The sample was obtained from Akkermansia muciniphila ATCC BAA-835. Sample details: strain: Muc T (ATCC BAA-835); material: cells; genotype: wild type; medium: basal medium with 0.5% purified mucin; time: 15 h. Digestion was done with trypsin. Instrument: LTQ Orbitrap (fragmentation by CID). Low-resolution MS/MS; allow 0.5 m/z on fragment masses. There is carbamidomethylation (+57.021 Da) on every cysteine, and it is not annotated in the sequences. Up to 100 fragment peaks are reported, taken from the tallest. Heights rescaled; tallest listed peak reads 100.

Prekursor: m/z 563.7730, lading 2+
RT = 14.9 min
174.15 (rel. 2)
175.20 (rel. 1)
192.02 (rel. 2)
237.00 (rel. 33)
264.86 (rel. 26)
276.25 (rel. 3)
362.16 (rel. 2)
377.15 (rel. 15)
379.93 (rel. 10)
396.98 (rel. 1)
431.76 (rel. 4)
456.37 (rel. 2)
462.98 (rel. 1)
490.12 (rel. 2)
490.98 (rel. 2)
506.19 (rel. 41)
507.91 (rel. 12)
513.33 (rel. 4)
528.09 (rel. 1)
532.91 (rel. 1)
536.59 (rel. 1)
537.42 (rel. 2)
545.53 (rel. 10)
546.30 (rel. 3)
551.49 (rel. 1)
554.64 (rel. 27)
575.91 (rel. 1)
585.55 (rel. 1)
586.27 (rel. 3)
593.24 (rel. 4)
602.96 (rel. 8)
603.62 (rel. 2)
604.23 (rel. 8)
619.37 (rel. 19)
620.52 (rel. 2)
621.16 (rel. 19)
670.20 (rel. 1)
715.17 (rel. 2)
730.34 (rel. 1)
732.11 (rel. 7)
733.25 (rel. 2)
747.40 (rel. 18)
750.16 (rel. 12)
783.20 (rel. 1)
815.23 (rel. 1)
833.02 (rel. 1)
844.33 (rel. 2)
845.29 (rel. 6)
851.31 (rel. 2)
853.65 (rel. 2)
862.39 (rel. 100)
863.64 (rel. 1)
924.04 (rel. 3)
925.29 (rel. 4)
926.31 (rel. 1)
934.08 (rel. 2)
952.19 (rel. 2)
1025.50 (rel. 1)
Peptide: TYDQIETTR
Confidence: firm, 99%
Also possible: none found
Elemental formula: C47H75N13O19; Precursor error: +1.1 ppm; Protein: Aminoglycoside phosphotransferase domain-containing protein (Amuc_0030, B2UL88); Species: Akkermansia muciniphila
Fragment ions:
- 276.25: y2
- 377.15: y3
- 506.19: y4
- 619.37: y5
- 747.40: y6
- 862.39: y7
- 431.76: y7 2+
- 513.33: y8 2+
- 264.86: b2
- 379.93: b3
- 507.91: b4
- 621.16: b5
- 750.16: b6
- 851.31: b7
- 952.19: b8
- 844.33: y7-H2O
- 845.29: y7-NH3
- 604.23: b5-NH3
- 732.11: b6-H2O
- 237.00: a2
- 593.24: a5
- 554.64: precursor-H2O 2+
- 620.52: y5 13C